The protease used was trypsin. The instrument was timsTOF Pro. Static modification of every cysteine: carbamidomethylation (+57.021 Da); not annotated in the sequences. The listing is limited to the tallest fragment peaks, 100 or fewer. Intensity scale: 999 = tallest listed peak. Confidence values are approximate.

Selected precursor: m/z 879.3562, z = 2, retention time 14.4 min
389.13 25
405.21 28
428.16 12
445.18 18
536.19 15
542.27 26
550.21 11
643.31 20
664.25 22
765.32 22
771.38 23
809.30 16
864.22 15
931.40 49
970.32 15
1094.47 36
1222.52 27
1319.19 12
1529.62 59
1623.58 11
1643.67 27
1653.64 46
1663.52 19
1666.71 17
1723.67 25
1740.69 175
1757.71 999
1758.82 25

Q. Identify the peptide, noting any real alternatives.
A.
1. NNCFQYCQTHETR	99%

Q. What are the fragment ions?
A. precursor 1757.71 | y11 1529.62 | y7 931.40 | y8 1094.47 | y3 405.21 | y9 1222.52 | y12 1643.67 | y4 542.27 | b3 389.13 | y6 771.38 | b5 664.25 | y11²⁺ 765.32 | y5 643.31 | b6-H2O 809.30 | b4 536.19 | b7-NH3 970.32 | int(NCFQ) 550.21

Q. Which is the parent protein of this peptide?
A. Complement component 6 (c6.2, A0A8C1Y0H6, Cyprinus carpio), residues 70 to 82; the same sequence is also encoded elsewhere (other genes: 1).